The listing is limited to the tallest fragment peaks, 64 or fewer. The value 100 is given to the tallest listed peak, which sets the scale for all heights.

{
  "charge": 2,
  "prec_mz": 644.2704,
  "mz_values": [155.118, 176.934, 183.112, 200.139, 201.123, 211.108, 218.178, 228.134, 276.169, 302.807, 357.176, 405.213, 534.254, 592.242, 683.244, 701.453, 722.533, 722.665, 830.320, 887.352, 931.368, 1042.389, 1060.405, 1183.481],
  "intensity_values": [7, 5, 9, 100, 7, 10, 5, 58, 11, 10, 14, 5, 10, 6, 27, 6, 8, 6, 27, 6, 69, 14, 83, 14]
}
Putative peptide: NLETFC(+45.99)EETR
Estimated confidence: 99%
Chemical formula: C52H82N14O20S2
Theoretical neutral mass: 1286.5271 Da
Precursor error: -0.7 ppm
Explained intensity: 83%
Cleavages seen: 7 of 9
Protein: Leucine--tRNA ligase, cytoplasmic (LARS1, Q9P2J5)
Residues: 549-558
Order not fixed by the main ion series: N1-L2, T9-R10
Annotation: 276.17 y2 | 405.21 y3 | 534.25 y4 | 683.24 y5 | 830.32 y6 | 931.37 y7 | 1060.41 y8 | 228.13 b2 | 357.18 b3 | 1042.39 y8-H2O | 211.11 b2-NH3 | 200.14 a2

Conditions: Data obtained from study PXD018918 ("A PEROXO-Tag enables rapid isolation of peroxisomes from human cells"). Sample: Homo sapiens. Sample details: strain: HEK293T; material: whole-cell lysate; extract: none (whole-cell digest); pool: Control-PEROXO and HA-PEROXO cells combined, high pH fractionated. Enzyme: trypsin. Instrument | Q Exactive HF-X.